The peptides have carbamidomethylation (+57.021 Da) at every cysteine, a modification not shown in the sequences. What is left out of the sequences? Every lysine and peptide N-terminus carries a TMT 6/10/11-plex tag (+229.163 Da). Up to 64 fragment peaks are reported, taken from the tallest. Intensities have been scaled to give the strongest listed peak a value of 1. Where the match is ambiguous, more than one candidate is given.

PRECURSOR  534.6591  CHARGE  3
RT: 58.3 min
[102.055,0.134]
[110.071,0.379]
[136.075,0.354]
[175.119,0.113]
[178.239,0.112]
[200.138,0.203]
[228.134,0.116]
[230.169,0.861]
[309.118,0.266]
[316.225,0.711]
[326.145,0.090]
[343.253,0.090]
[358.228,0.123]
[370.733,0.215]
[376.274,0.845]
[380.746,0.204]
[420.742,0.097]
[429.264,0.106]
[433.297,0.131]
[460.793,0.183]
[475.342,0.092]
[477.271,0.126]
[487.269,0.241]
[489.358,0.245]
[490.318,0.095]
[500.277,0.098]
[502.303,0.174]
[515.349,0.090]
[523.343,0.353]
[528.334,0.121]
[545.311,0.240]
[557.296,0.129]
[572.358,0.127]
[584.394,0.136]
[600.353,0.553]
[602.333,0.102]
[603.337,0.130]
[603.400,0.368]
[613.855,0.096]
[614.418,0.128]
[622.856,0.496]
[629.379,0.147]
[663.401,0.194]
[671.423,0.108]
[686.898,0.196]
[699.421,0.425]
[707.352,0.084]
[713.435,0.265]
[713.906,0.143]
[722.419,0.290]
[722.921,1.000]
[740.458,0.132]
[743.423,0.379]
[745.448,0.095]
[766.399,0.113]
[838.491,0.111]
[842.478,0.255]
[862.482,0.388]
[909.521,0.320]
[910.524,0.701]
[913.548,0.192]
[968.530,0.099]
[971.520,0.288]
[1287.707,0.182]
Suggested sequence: QELLEEVRK (firm)
Modifications: only the fixed ones | Formula: C65[13C]8H126N16[15N]2O21 | Precursor error: +0.0 ppm | Intensity explained: 32% | Cleavages seen: 7 of 8 | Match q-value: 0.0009 | Protein's organism: Felis catus | Residues the ladder does not order: V7-R8
Peak annotations:
ion	m/z
y(1)	376.274
y(3) 2+	316.225
y(4) 2+	380.746
b(1)	358.228
b(2)	487.269
b(3)	600.353
b(4)	713.435
b(5)	842.478
b(6)	971.520
b(8) 2+	613.855
y(2)-NH3	515.349
y(3)-NH3	614.418
a(3)	572.358
imm. E	102.055
intact tag	230.169

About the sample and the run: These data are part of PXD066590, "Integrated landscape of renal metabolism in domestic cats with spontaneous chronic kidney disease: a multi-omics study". Organism: Felis catus. The sample: material: kidney medulla. Digestion was done with trypsin. The peptides were measured on Orbitrap Fusion Lumos.